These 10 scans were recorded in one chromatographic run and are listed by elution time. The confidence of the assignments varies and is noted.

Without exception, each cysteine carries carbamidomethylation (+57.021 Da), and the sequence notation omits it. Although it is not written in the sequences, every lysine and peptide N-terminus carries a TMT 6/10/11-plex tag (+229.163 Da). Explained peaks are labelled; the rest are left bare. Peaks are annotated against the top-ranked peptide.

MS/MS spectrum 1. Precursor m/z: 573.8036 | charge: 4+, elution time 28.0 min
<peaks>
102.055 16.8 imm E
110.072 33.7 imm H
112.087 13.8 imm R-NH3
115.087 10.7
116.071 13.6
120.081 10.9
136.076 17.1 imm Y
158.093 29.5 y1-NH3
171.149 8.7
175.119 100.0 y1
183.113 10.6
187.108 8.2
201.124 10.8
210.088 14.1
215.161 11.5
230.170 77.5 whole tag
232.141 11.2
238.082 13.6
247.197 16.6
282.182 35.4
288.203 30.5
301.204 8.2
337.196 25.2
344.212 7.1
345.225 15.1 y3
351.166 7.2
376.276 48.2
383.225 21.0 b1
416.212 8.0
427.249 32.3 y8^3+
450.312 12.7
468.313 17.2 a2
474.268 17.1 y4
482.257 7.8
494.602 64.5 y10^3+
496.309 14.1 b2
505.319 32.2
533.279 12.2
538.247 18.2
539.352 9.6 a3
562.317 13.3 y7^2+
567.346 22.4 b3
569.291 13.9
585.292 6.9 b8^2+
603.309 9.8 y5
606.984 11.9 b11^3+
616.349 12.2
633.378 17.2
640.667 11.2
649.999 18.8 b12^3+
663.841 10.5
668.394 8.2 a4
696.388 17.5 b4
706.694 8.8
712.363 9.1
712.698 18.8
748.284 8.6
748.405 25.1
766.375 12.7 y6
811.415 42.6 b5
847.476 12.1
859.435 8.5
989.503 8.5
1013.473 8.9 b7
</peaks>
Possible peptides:
  H[Oxidation]IAEDSDRKYEEVAR - 90%
Calculated monoisotopic mass: 2291.1912 Da | Mass error: -2.6 ppm | Share of listed intensity explained: 54% | Protein match: Tropomyosin beta chain (Tpm2, P58774) | Species: Mus musculus | Precursor neutral mass: 2291.185 Da | Residues whose order the peaks leave open: S6-D7, V13-A14

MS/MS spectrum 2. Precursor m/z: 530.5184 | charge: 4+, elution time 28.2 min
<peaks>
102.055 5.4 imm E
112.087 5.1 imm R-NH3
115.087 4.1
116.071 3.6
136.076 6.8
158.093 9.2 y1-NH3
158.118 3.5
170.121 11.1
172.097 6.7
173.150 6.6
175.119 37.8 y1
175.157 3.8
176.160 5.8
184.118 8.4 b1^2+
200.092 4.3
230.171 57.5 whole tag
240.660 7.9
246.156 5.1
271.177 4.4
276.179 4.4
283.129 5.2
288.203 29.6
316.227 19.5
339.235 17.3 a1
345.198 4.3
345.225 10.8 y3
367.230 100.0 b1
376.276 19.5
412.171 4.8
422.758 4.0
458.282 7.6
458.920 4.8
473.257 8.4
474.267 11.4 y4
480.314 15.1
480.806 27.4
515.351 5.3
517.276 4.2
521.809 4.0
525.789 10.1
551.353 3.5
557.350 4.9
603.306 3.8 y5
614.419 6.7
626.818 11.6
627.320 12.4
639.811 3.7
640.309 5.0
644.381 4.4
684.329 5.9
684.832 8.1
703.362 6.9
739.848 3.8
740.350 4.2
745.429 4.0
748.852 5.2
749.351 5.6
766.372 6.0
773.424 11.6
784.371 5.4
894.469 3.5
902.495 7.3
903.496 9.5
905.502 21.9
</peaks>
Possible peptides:
  HSMNPFCEIAVEEAVR via the M+1 peak - 40%
  another sequence or form - 60%
Precursor neutral mass: 2118.044 Da (M+1 peak)

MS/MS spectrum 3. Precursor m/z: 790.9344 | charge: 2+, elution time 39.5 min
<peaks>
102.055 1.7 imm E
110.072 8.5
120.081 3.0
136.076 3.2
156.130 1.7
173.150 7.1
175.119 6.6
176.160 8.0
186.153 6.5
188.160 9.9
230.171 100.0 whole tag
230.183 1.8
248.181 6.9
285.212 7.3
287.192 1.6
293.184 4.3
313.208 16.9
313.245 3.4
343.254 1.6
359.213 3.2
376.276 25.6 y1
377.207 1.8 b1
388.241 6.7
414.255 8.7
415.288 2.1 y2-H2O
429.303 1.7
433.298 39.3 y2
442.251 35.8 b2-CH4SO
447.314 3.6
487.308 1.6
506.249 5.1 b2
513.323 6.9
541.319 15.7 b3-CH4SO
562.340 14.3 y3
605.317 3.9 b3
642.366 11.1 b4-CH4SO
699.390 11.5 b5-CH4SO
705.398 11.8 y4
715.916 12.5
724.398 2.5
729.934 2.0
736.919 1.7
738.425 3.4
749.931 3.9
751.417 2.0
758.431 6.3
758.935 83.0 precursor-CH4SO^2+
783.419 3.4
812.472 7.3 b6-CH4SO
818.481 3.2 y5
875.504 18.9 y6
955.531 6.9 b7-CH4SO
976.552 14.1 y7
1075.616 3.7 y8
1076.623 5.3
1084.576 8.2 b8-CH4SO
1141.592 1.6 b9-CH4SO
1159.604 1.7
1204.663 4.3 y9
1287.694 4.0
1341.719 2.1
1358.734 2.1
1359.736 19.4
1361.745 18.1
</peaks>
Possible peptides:
  M[Oxidation]EVTGLE[Methyl]EGK - 90%
Calculated monoisotopic mass: 1579.8533 Da | Mass error: +0.6 ppm | Share of listed intensity explained: 66% | Protein match: Titin (Ttn, A2ASS6) | Species: Mus musculus | Precursor neutral mass: 1579.854 Da | Residues whose order the peaks leave open: none

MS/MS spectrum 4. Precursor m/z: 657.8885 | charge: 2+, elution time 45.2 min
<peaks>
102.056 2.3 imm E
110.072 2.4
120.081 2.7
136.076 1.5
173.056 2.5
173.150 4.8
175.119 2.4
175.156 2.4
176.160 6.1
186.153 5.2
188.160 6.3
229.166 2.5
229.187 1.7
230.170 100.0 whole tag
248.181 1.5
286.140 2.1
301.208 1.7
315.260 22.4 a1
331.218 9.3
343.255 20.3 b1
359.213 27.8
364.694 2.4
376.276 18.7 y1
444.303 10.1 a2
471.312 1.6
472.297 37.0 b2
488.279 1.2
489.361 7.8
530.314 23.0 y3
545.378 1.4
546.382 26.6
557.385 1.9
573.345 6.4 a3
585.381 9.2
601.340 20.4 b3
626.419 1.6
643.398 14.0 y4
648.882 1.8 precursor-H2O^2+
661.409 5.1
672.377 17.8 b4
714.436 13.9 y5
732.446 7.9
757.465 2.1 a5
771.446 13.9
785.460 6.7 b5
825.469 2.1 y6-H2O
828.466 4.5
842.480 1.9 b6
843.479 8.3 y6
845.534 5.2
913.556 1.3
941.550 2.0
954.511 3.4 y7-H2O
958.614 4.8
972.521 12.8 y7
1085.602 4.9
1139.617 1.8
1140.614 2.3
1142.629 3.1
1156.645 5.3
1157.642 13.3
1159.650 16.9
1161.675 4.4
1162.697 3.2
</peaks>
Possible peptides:
  IEEALGD[Dehydrated]K - 90%
Calculated monoisotopic mass: 1313.7597 Da | Mass error: +2.1 ppm | Share of listed intensity explained: 59% | Protein match: Beta-enolase (Eno3, P21550) | Species: Mus musculus | Precursor neutral mass: 1313.762 Da | Residues whose order the peaks leave open: none

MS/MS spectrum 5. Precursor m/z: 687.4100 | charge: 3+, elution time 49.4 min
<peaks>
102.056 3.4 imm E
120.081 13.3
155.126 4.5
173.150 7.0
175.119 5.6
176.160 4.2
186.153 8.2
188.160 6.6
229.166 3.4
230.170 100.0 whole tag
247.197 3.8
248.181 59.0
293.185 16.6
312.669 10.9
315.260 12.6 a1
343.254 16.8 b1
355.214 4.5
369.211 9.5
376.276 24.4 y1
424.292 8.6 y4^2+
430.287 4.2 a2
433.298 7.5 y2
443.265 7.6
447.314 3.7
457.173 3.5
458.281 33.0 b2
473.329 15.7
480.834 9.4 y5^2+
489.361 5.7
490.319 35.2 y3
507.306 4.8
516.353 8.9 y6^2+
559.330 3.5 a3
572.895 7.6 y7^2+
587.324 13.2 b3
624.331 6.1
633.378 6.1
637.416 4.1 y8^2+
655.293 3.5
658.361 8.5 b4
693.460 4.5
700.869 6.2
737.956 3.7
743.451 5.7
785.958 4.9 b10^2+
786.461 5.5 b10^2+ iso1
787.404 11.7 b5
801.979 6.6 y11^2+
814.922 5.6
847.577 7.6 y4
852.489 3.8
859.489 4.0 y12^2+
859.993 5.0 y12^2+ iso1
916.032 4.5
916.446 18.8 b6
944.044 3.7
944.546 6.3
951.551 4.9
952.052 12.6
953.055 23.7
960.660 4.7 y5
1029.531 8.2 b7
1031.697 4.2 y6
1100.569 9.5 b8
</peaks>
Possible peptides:
  LDEAEQ[Deamidated]LALKGGK - 50%
  LDEAEQ[Deamidated]IALKGGK - 50%
The I/L forms fit the peaks equally well.
Precursor neutral mass: 2059.208 Da

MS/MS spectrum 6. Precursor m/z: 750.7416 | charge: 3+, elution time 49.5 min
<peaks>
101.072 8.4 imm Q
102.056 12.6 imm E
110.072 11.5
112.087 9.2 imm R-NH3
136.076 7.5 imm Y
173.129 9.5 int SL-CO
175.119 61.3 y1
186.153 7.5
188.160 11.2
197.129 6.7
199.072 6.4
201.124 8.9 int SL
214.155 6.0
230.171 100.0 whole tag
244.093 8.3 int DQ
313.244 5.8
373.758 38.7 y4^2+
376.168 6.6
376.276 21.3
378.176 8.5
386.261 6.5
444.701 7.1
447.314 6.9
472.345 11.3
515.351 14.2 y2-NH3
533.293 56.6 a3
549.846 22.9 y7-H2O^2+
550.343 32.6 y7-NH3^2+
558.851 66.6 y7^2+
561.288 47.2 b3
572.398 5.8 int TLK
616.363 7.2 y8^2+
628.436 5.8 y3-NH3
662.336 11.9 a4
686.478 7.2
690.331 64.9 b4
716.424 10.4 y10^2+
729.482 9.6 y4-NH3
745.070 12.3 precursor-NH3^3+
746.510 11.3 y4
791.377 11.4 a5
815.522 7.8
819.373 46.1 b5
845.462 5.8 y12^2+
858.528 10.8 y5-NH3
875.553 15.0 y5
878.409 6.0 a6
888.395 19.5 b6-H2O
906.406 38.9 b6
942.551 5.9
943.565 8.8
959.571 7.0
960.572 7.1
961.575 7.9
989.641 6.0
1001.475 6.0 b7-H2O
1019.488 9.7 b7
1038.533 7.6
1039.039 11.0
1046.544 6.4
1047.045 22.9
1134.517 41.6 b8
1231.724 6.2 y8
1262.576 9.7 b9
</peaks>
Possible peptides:
  N[Ammonia-loss]AYEESLDQLETLKR - 70%
  another sequence or form - 30%
Precursor neutral mass: 2249.203 Da

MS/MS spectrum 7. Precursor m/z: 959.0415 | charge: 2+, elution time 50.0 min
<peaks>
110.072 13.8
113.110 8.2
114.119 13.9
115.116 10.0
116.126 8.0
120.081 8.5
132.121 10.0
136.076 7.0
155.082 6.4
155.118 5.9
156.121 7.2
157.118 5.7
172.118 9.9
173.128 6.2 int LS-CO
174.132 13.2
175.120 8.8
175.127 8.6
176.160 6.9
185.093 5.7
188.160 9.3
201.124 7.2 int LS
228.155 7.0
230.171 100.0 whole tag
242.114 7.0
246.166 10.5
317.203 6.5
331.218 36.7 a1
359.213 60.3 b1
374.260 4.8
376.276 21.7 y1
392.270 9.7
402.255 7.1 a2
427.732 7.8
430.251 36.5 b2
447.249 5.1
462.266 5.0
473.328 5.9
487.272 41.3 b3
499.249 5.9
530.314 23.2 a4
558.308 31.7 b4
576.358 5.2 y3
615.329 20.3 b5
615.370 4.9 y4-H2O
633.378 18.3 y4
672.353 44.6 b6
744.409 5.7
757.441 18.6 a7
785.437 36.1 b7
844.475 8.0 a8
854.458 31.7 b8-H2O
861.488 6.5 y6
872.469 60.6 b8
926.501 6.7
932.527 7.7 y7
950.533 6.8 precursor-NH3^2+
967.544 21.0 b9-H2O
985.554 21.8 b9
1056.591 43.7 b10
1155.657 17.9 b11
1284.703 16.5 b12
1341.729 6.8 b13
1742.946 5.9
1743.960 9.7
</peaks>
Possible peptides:
  EAGAGGLSIAVEGP[Oxidation]SK - 75%
  another sequence or form - 25%
Precursor neutral mass: 1916.068 Da

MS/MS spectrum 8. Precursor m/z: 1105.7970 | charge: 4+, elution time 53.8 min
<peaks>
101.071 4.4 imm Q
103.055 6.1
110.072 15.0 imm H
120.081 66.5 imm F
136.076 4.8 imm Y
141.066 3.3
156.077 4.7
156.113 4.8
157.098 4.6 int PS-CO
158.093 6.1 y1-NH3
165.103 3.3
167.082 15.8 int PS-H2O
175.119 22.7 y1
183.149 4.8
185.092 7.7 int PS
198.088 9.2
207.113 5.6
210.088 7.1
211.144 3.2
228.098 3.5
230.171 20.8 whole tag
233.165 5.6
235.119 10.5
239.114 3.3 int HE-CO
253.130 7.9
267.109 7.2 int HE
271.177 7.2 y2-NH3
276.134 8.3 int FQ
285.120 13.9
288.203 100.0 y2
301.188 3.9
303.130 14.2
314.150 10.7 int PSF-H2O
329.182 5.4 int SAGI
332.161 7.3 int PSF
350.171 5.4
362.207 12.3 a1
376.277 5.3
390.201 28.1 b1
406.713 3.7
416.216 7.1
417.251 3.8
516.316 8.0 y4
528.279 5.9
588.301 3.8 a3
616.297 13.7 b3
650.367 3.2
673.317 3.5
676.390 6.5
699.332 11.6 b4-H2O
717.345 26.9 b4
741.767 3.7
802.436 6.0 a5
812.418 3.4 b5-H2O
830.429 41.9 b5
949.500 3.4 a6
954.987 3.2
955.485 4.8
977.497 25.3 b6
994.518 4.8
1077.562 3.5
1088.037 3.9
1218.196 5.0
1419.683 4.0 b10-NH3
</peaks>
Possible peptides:
  CPETLFQPSFIGMESAGIHETTYNSIMKCDIDIR via the M+1 peak - 60%
  another sequence or form - 40%
Precursor neutral mass: 4419.159 Da (M+1 peak)

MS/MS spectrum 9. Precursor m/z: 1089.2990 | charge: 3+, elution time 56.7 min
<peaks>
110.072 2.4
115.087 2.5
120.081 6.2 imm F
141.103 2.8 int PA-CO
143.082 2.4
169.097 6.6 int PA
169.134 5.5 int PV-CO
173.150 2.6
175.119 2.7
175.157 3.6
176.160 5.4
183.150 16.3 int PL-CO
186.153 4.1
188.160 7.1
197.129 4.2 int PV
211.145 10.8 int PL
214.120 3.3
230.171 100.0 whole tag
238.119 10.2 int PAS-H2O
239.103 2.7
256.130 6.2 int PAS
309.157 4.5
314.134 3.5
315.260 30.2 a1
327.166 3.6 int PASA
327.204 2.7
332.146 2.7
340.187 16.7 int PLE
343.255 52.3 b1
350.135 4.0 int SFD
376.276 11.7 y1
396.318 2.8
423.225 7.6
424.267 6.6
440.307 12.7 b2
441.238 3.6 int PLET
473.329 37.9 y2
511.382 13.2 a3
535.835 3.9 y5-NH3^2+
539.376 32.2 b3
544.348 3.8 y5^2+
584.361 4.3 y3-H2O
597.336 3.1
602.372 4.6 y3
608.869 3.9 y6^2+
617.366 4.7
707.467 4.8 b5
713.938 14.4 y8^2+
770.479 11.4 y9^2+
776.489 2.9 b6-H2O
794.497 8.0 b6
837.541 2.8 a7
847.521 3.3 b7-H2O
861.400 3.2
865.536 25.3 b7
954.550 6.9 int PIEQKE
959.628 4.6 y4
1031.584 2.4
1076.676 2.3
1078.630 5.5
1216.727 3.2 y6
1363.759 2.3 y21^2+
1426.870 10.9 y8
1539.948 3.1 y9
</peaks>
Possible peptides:
  LPVPASAPLETASFDLPIEQKEPK via the M+1 peak - 99%
Calculated monoisotopic mass: 3263.8626 Da | Share of listed intensity explained: 85% | Protein match: Cardiomyopathy-associated protein 5 (Cmya5, Q70KF4) | Species: Mus musculus | Precursor neutral mass: 3264.875 Da (M+1 peak) | Residues whose order the peaks leave open: P4-A5, P8-D15, P17-I18

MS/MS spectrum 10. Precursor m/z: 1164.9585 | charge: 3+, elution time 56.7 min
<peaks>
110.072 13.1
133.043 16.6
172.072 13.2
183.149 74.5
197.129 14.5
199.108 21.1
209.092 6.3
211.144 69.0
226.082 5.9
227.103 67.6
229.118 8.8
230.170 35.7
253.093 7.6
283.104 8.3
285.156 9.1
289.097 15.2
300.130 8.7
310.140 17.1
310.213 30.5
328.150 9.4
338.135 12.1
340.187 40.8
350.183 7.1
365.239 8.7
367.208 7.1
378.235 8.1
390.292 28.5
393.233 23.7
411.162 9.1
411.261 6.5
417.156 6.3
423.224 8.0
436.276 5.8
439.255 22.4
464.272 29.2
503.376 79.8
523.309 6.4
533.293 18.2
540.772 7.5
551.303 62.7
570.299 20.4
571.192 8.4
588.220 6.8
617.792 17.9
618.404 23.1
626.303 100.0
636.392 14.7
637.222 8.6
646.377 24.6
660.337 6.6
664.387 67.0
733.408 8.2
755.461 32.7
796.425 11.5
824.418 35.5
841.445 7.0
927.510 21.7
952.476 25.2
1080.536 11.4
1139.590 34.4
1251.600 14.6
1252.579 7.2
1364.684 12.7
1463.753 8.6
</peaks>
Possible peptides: no confident match
Precursor neutral mass: 3491.854 Da

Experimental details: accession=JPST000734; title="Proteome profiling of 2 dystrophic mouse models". The sample was taken from Mus musculus. The sample: strain: C57BL/6 background; material: tibialis anterior muscle; health: mixed: healthy and Duchenne muscular dystrophy models; time: 16 weeks of age; multiplexed genotypes: wild type, mdx, mdx52 (3 mice each); fraction: IEF fraction 47. Enzyme: trypsin. The peptide ions were fragmented by HCD; the mass spectrometer was Q Exactive.